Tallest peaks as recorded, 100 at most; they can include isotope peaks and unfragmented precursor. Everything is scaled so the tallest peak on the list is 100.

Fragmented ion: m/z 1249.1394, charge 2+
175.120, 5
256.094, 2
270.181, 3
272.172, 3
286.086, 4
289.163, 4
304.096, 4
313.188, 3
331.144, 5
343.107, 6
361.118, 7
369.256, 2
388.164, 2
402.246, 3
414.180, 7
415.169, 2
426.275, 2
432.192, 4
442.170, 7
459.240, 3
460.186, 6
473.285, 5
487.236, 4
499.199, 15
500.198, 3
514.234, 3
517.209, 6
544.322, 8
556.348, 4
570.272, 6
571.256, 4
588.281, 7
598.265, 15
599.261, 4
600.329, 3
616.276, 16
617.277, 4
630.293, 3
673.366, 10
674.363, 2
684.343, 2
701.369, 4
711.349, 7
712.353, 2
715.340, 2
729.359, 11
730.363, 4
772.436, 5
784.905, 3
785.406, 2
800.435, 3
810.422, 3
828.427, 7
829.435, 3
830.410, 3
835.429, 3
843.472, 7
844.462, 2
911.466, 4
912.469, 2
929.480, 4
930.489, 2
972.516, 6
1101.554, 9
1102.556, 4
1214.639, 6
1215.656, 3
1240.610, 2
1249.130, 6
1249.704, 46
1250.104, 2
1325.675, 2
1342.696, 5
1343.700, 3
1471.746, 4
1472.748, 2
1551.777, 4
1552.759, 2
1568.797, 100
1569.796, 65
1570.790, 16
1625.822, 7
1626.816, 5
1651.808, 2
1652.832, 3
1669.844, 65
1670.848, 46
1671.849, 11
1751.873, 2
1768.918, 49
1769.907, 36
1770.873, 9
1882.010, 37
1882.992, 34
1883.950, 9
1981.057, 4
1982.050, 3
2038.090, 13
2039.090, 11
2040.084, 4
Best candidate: E[+14.0157]C[+57.0215]GVGVIVTPEQIEEAVEAAINR
Certainty: good
Close rivals: -
Monoisotopic mass: 2496.2530 Da
Precursor error: +4.5 ppm
Matched intensity: 79%
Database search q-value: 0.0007
Source protein: Glutamine--tRNA ligase (QARS1, P47897)
Position in protein: 110-132
Taxon: Homo sapiens
Neutral mass: 2496.264 Da
Order not fixed by the main ion series: E1-C2
Fragment annotation: y1 (175.120) | y2 (289.163) | y3 (402.246) | y4 (473.285) | y5 (544.322) | y6 (673.366) | y7 (772.436) | y8 (843.472) | y9 (972.516) | y10 (1101.554) | y11 (1214.639) | y12 (1342.696) | y13 (1471.746) | y14 (1568.797) | y14²⁺ (784.905) | y15 (1669.844) | y15²⁺ (835.429) | y16 (1768.918) | y17 (1882.010) | y18 (1981.057) | y19 (2038.090) | b2 (304.096) | b3 (361.118) | b4 (460.186) | b5 (517.209) | b6 (616.276) | b7 (729.359) | b8 (828.427) | b9 (929.480) | y12-NH3 (1325.675) | y14-NH3 (1551.777) | y15-NH3 (1652.832) | y16-NH3 (1751.873) | b2-H2O (286.086) | b3-H2O (343.107) | b4-H2O (442.170) | b5-H2O (499.199) | b6-H2O (598.265) | b7-H2O (711.349) | b8-H2O (810.422) | b9-H2O (911.466) | a4 (432.192) | a6 (588.281) | a7 (701.369) | a8 (800.435) | prec-NH3²⁺ (1240.610) | prec²⁺ (1249.130) | internal GVI (270.181) | internal GVGV (313.188) | b5-H2O M+1 (500.198) | b6 M+1 (617.277) | b7-H2O M+1 (712.353) | b7 M+1 (730.363) | y14²⁺ M+1 (785.406) | b8 M+1 (829.435) | b9-H2O M+1 (912.469) | b9 M+1 (930.489) | y10 M+1 (1102.556) | y12 M+1 (1343.700) | y13 M+1 (1472.748) | y14 M+1 (1569.796) | y14 M+2 (1570.790) | y15 M+1 (1670.848) | y15 M+2 (1671.849) | y16 M+1 (1769.907) | y18 M+1 (1982.050) | y19 M+1 (2039.090) | y19 M+2 (2040.084)

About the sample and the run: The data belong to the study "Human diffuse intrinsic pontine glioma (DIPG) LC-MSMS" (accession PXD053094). organism=Homo sapiens. Experimental condition: material: anti-Flag immunoprecipitate from whole-cell lysate; extract: Flag affinity pull-down, SDS-PAGE gel bands. Cleaved with trypsin. The fragmentation method was HCD, and the measurements were made on Q Exactive HF.